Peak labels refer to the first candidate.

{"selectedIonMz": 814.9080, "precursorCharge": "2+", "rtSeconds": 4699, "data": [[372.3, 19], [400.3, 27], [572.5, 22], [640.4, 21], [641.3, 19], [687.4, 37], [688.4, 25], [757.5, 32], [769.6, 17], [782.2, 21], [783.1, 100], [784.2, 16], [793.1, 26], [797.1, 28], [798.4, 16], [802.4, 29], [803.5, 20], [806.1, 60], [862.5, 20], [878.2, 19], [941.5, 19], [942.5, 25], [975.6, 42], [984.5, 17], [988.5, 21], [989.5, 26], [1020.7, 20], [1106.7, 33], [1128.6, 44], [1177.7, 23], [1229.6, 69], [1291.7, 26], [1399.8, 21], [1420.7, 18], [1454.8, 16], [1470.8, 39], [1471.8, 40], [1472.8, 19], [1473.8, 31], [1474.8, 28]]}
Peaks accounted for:
  984.5 y8
  1128.6 y10
  1229.6 y11
  400.3 b2
  862.5 b7
  975.6 b8
  1106.7 b9
  1177.7 b10
  1291.7 b11
  1454.8 b12
  372.3 a2
  806.1 prec-H2O^2+
Sequences that fit:
- (tmt)-GITGSC(cam)GLMANYR (prob. 99%)
PTMs: a TMT 6/10/11-plex tag on the N-terminus and carbamidomethylation on C6
Molecular formula: C65[13C]4H114N19[15N]O21S2
Calculated monoisotopic mass: 1627.8013 Da
Mass error: +0.1 ppm
Share of listed intensity explained: 35%
From protein: Malonyl-CoA decarboxylase, mitochondrial (MLYCD, O95822)
Measured neutral mass: 1627.801 Da
Residues whose order the peaks leave open: G1-I2, G4-S5, C6-G7

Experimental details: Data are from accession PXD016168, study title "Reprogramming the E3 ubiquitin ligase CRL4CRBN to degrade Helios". Organism of origin: Homo sapiens. Recorded for this sample: run type: fraction series; strain: Jurkat; material: cells; health: T-cell acute lymphoblastic leukemia cell line; time: 4 hours; tmt channels: vehicle (DMSO) x3, ALV1 1 µM, ALV2 1 µM; fraction: 18. Protease for the digest: trypsin. Acquisition details: instrument Orbitrap Fusion Lumos, fragmentation CID. Fragment m/z values are accurate only to about 0.5.